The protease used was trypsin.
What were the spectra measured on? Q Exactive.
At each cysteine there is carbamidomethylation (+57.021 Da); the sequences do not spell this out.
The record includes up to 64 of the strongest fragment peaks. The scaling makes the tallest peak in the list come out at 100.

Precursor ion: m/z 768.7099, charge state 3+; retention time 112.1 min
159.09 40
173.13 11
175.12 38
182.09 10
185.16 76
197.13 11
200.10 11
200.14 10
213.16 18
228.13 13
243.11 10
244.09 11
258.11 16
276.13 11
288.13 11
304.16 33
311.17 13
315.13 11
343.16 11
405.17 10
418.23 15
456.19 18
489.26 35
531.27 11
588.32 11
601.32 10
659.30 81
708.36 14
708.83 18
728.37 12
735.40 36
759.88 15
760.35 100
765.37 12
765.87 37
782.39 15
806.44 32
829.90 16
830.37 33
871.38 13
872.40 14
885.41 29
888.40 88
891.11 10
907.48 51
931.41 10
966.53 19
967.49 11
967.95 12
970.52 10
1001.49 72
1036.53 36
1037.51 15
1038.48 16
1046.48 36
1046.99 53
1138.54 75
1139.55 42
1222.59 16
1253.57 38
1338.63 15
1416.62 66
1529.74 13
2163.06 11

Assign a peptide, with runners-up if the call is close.
VLGTFQEIYDHIQTPEEER
P(correct): 0.99

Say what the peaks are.
175.12 -> y(1), 185.16 -> a(2), 213.16 -> b(2), 258.11 -> internal QE, 276.13 -> internal FQ, 304.16 -> y(2), 405.17 -> internal FQE, 659.30 -> y(5), 708.83 -> y(11)^2, 760.35 -> y(6), 765.37 -> y(12)^2, 829.90 -> y(13)^2, 871.38 -> y(7)-17, 885.41 -> y(14)-17^2, 888.40 -> y(7), 1001.49 -> y(8), 1046.48 -> y(17)^2, 1046.99 -> y(17)^2 iso1, 1138.54 -> y(9), 1253.57 -> y(10), 1416.62 -> y(11), 1529.74 -> y(12)

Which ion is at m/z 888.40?
The m/z 888.40 peak is y(7), meaning the last 7 residues (QTPEEER), charge 1+.

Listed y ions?
y1, y2, y5, y6, y7, y8, y9, y10, y11, y12, y13 and y17.